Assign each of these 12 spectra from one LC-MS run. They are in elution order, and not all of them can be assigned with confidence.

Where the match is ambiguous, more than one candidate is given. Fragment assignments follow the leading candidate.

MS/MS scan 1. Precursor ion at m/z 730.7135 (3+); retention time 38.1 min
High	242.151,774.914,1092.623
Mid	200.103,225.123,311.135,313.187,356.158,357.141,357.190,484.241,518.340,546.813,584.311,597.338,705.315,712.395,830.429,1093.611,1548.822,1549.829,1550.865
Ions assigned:
int. QA	200.103
b2-NH3	225.123
b2	242.151
b3	313.187
int. PSGN	356.158
y10(2+)	546.813
y11(2+)	597.338
y15(2+)	774.914
y16-H2O(2+)	830.429
y10	1092.623
y15	1548.822
y15 13C	1549.829
Interpretation: LQAAGAEPSGNTPAQHAAEIKK with an M+1 precursor, probability 60% or anything else, probability 40%

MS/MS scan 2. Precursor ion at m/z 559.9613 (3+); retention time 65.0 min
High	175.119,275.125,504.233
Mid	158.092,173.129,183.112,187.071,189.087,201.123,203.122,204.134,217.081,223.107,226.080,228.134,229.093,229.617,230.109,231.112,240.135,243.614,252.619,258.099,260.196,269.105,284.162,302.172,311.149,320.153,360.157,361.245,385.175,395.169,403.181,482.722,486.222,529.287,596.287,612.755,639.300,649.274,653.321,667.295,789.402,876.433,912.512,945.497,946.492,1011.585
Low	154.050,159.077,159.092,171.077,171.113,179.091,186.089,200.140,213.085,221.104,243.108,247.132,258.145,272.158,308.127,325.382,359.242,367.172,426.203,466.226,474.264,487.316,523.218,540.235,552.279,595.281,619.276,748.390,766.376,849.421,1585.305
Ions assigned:
b4-H2O(2+)	243.614
a2	247.132
b4(2+)	252.619
y2	260.196
b2	275.125
int. HQT	367.172
b3-H2O	385.175
b3	403.181
b8(2+)	482.722
b4-H2O	486.222
y4	487.316
b4	504.233
b10(2+)	596.287
a5	639.300
b5-H2O	649.274
b5	667.295
b6	766.376
y8	912.512
y9	1011.585
Interpretation: HHQTYVTN[-17.0265]LNNLIK, probability 60% or HHQTYVTNLN[-17.0265]NLIK, probability 10% or anything else, probability 30%

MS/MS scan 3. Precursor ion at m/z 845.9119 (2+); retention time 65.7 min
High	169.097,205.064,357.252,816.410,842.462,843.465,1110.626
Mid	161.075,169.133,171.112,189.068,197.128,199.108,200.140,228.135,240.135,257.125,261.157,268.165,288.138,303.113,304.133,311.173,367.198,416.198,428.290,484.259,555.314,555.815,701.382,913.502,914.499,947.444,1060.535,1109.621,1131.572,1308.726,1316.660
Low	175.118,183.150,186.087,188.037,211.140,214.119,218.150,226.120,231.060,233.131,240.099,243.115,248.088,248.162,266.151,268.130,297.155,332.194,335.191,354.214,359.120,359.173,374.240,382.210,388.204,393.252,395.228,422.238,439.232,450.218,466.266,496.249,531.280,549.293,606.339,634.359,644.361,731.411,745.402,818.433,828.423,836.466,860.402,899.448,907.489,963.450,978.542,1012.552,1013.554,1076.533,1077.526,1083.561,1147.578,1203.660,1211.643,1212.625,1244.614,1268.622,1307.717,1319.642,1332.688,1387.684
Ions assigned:
b2	205.064
b3-CH4SO	240.135
b3	304.133
b4-CH4SO	311.173
y3	357.252
y4	428.290
b6-CH4SO	496.249
y6	644.361
y7	701.382
y8	816.410
y9	947.444
y10	1060.535
y11	1131.572
y13	1316.660
y14	1387.684
Interpretation: GM[+15.9949]VAGQALMN[+0.9840]GSEAPIK, probability 95%

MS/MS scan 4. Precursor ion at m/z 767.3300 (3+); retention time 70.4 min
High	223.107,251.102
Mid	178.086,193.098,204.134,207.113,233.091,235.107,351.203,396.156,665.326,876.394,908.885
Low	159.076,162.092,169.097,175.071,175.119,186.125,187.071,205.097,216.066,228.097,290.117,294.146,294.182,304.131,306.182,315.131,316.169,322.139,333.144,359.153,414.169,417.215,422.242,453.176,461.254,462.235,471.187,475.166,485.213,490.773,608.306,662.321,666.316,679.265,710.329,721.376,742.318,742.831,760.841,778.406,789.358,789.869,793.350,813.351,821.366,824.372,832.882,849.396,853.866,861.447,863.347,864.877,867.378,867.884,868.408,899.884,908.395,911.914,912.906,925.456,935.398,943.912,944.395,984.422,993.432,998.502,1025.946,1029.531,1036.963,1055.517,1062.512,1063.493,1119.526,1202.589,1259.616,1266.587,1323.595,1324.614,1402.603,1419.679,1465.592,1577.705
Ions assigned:
int. AS	159.076
int. SS	175.071
y1-H2O	186.125
int. GE	187.071
y1	204.134
int. GF	205.097
int. YA-CO	207.113
a2	223.107
b2-H2O	233.091
int. YA	235.107
b2	251.102
int. SYA-H2O	304.131
int. GEQ	315.131
int. SYA	322.139
int. SSGT	333.144
y2	351.203
b3-H2O	396.156
b3	414.169
y3-H2O	461.254
y3-NH3	462.235
b4	485.213
y4	608.306
y11(2+)	662.321
y5	665.326
b13-H2O(2+)	679.265
y12-CH4SO(2+)	710.329
y12(2+)	742.318
y6	778.406
y14-CH4SO(2+)	789.358
y14(2+)	821.366
y15-CH4SO(2+)	832.882
y7-CH4SO	861.447
y15(2+)	864.877
y16-CH4SO(2+)	876.394
y16-NH3(2+)	899.884
y16(2+)	908.395
y17-CH4SO(2+)	911.914
y7	925.456
y17-NH3(2+)	935.398
y17(2+)	943.912
y8-CH4SO	998.502
y8	1062.512
y9	1119.526
y11-CH4SO	1259.616
y10	1266.587
y11	1323.595
Interpretation: YSYASSGTC[+57.0215]GFGHM[+15.9949]LGEQFK[+57.0215], probability 75% or anything else, probability 25%

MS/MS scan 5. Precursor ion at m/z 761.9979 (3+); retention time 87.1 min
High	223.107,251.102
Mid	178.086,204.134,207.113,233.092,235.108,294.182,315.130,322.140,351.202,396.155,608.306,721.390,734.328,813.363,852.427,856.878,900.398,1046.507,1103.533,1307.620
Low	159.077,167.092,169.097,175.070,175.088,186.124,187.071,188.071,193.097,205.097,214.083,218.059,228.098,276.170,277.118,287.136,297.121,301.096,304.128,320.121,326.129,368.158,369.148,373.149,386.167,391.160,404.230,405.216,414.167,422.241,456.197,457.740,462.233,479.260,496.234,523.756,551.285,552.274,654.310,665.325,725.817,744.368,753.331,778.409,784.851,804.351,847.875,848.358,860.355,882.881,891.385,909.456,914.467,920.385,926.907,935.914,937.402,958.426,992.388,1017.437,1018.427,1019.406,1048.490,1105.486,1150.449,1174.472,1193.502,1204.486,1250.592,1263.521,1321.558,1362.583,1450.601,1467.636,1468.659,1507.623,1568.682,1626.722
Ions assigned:
int. AS	159.077
int. SS	175.070
int. GE	187.071
int. GF	205.097
int. YA-CO	207.113
int. C[+57.0215]G	218.059
a2	223.107
b2-H2O	233.092
int. YA	235.108
b2	251.102
y2-H2O	276.170
y2	294.182
int. GEQ-H2O	297.121
int. SYA-H2O	304.128
int. GEQ	315.130
int. SYA	322.140
int. H[+57.0215]M	326.129
a3	386.167
b3-H2O	396.155
y3-H2O	404.230
y3-NH3	405.216
b3	414.167
y3	422.241
int. GFGH[+57.0215]	456.197
int. GH[+57.0215]ML	496.234
y8(2+)	523.756
y4	551.285
y9(2+)	552.274
y5	608.306
y11(2+)	654.310
y6	721.390
y12-NH3(2+)	725.817
y12(2+)	734.328
y13(2+)	784.851
y14-H2O(2+)	804.351
y14(2+)	813.363
y15-H2O(2+)	847.875
y15-NH3(2+)	848.358
y7	852.427
y15(2+)	856.878
y16-H2O(2+)	891.385
y16(2+)	900.398
y17-H2O(2+)	926.907
y17(2+)	935.914
y18(2+)	1017.437
y8	1046.507
y9	1103.533
y10	1250.592
y11	1307.620
y12-NH3	1450.601
y12	1467.636
y13	1568.682
Interpretation: YSYASSGTC[+57.0215]GFGH[+57.0215]MLGEQFK, probability 40% or YSYASSGTC[+57.0215]GFGHMLGEQFK[+57.0215], probability 30% or anything else, probability 30%

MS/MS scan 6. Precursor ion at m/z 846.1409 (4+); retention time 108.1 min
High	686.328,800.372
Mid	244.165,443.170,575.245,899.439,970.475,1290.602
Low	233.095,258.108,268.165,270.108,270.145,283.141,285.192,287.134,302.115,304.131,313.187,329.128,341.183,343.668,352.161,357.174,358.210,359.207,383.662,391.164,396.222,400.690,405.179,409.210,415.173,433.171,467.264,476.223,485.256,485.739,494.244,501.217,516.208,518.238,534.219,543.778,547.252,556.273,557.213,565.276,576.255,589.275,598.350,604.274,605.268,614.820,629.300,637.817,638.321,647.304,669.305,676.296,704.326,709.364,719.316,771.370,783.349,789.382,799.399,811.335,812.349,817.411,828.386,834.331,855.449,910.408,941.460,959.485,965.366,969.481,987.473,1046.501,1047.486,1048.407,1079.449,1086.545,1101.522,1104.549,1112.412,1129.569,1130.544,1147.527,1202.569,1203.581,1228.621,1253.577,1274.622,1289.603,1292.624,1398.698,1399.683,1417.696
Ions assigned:
y2	244.165
a4	285.192
b4	313.187
b5-H2O	396.222
b6-H2O	467.264
y4-NH3	516.208
b7	598.350
y5	604.274
y6	719.316
y32(4+)	828.386
y7	834.331
b9	855.449
y8	965.366
y9-CH4SO	1048.407
y20(2+)	1079.449
y9	1112.412
b26(2+)	1274.622
Interpretation: AGALTAIEQINAAGGAN[+0.9840]GNKFEAVM[+15.9949]MDDAC[+57.0215]EPK, probability 60% or AGALTAIEQINAAGGANGN[+0.9840]KFEAVM[+15.9949]MDDAC[+57.0215]EPK, probability 10% or anything else, probability 30%

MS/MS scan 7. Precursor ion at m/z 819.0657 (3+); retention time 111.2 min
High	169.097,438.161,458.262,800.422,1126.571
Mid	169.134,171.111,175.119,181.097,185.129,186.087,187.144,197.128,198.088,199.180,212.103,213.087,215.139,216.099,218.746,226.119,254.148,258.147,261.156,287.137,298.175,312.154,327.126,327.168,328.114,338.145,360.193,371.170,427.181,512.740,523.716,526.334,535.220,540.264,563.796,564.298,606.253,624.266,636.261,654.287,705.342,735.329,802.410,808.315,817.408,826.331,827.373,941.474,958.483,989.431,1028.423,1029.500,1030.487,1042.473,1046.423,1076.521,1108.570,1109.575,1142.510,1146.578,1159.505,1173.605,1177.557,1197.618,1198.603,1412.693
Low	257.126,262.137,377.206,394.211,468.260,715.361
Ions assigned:
int. PAG	226.119
y2	261.156
int. PAGT	327.168
int. PDD	328.114
int. PAW[+15.9949]	371.170
int. PDDV	427.181
b4-H2O	438.161
b5-H2O	535.220
int. PDDVI	540.264
y11(2+)	563.796
y11(2+) 13C	564.298
b6-H2O	606.253
b6	624.266
y7	800.422
b7-H2O	808.315
b7	826.331
y9-NH3	941.474
y9	958.483
b9-H2O	1028.423
b9	1046.423
y11-H2O	1108.570
y11	1126.571
b10	1159.505
y12	1197.618
Interpretation: EPNDPAW[+15.9949]YGLVAPAGTPDDVINK, probability 40% or anything else, probability 60%

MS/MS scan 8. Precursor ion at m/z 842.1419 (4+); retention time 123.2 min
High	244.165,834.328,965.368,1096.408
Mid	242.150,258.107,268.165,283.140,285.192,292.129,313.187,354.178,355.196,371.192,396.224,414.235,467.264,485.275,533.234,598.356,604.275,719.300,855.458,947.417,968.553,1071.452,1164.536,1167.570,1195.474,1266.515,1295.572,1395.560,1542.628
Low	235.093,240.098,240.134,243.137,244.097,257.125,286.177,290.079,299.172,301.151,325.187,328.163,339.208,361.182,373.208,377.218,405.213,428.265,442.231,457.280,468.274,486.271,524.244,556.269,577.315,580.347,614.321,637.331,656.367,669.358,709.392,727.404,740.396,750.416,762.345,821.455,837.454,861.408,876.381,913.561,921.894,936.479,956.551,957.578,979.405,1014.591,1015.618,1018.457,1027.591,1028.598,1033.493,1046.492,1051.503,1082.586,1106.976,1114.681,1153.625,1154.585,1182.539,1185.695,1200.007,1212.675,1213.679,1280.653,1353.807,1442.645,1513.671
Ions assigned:
int. EQ-H2O	240.098
int. QI	242.150
y2	244.165
int. NAA	257.125
int. EQ	258.107
int. ALT-H2O	268.165
a4	285.192
int. ALT	286.177
int. C[+57.0215]E	290.079
int. INA	299.172
int. GN[+0.9840]K	301.151
b4	313.187
y3-H2O	355.196
int. IEQ	371.192
y3	373.208
b5-H2O	396.224
int. KFE	405.213
b5	414.235
int. AIEQ	442.231
a6	457.280
b6-H2O	467.264
b6	485.275
y4	533.234
b7-H2O	580.347
b7	598.356
y5	604.275
b8-H2O	709.392
y6	719.300
b8	727.404
y7	834.328
b9-H2O	837.454
b9	855.458
y16(2+)	921.894
y8	965.368
b10	968.553
y29(3+)	1018.457
y20(2+)	1071.452
b11	1082.586
y9	1096.408
y21(2+)	1106.976
b12	1153.625
y10	1195.474
y11	1266.515
y12	1395.560
y13	1542.628
Interpretation: AGALTAIEQINAAGGANGN[+0.9840]KFEAVMMDDAC[+57.0215]EPK, probability 50% or AGALTAIEQINAAGGAN[+0.9840]GNKFEAVMMDDAC[+57.0215]EPK, probability 40%

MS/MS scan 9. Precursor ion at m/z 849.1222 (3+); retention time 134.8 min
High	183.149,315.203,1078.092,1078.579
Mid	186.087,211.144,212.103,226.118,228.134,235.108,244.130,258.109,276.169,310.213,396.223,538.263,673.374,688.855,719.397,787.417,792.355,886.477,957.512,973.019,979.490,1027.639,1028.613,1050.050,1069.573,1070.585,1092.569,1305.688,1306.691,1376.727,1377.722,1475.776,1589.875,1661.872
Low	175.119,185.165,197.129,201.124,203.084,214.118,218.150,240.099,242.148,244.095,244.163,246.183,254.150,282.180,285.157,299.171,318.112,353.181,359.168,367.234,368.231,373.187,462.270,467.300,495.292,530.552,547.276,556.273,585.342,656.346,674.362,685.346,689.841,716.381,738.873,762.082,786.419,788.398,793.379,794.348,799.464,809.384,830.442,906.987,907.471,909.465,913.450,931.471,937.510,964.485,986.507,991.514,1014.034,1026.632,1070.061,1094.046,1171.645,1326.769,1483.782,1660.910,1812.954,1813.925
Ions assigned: -
Interpretation: none found

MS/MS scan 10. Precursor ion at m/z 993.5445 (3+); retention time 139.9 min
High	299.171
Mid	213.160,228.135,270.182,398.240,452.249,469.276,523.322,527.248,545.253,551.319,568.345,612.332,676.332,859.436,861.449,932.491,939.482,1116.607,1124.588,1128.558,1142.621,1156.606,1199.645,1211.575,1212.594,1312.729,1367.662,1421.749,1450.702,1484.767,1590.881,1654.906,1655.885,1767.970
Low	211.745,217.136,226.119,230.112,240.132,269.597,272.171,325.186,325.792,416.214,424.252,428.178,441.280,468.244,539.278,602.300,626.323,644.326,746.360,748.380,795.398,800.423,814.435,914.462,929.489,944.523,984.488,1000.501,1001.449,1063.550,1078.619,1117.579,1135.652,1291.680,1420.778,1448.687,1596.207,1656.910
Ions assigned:
int. LV	213.160
int. NL	228.135
int. GTA	230.112
int. VAV	270.182
b3	299.171
b4	398.240
y4-CH4SO	416.214
a5	441.280
b5-NH3	452.249
b5	469.276
b6-NH3	551.319
b6	568.345
y6-CH4SO	612.332
y6	676.332
y8	861.449
y9	932.491
y11-CH4SO	1078.619
y12-CH4SO	1135.652
y11	1142.621
y24(2+)	1156.606
y12	1199.645
y13	1312.729
y15-CH4SO	1420.778
y15	1484.767
y17-CH4SO	1590.881
y18	1767.970
Interpretation: ANLVAVVTN[+0.9840]GTAVLGLGDIGPLAGKPVM[+15.9949]EGK, probability 90%

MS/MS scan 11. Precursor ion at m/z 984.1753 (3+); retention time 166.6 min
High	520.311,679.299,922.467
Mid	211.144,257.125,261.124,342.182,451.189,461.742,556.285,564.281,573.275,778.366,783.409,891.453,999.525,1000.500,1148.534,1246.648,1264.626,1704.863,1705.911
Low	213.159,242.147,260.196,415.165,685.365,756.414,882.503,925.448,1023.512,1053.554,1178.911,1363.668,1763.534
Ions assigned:
int. PI	211.144
int. VL	213.159
int. LAG	242.147
int. AGQ	257.125
y2	260.196
int. PY	261.124
int. PIM	342.182
y8(2+)	461.742
y4	520.311
b7	564.281
b8	679.299
b9	778.366
b10	891.453
y8	922.467
b14	1246.648
y11	1264.626
y12	1363.668
y15	1704.863
Interpretation: GAGPALN[-17.0265]DVLAGQVPIMVDNLPSSMPYIK, probability 35% or anything else, probability 65%

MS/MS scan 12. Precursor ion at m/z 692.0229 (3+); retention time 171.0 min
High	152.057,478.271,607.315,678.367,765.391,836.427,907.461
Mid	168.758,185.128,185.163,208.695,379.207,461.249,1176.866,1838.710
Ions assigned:
y3	379.207
y4-NH3	461.249
y4	478.271
y5	607.315
y6	678.367
y7	765.391
y8	836.427
y9	907.461
Interpretation: LLQDN[+0.9840]GQIGAGVAASAEVFGR, probability 85% or anything else, probability 15%

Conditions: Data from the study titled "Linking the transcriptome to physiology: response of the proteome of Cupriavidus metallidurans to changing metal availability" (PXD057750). Sample species: Cupriavidus metallidurans CH34. Sample conditions: medium: Tris-buffered mineral salt medium with sodium gluconate. Proteolysis was carried out with trypsin. The instrument in this experiment was Orbitrap Exploris 480; ions were fragmented by HCD.